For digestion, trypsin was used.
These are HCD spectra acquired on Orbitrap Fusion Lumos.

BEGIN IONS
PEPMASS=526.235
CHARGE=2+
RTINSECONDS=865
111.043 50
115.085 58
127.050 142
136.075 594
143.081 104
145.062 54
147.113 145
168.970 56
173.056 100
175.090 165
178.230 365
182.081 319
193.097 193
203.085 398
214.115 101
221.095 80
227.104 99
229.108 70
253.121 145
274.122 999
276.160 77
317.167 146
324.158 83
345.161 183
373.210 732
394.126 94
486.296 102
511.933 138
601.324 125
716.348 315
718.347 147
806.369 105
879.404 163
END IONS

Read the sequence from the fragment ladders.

The precursor at m/z 526.235 with charge 2+ has a neutral mass of 1050.455 Da.

Reading from the C-terminal end, the y series starts at water plus a proton (19.018):
y1 147.113: +128.095 = K
y2 276.160: +129.047 = E
y3 373.210: +97.050 = P
y4 486.296: +113.086 = L/I
y5 601.324: +115.028 = D
y6 716.348: +115.024 = D
y7 879.404: +163.056 = Y
Taking the last y ion from MH+ leaves 172.06 = a gap (could be D + G, in either order)

Reading, N- to C-terminus: [172.06]YDDLPEK (unresolved stretches are given as masses). Read L as L or I.

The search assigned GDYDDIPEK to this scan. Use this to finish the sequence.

172.06 Da is GD, whose residues add up to 172.048.
Peptide mass: 1050.451 Da (calculated).

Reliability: 99%
Explained peaks: 136.075 [imm(Y)], 145.062 [a2], 147.113 [y1], 173.056 [b2], 276.160 [y2], 373.210 [y3], 394.126 [int. DYD], 486.296 [y4], 601.324 [y5], 716.348 [y6], 879.404 [y7]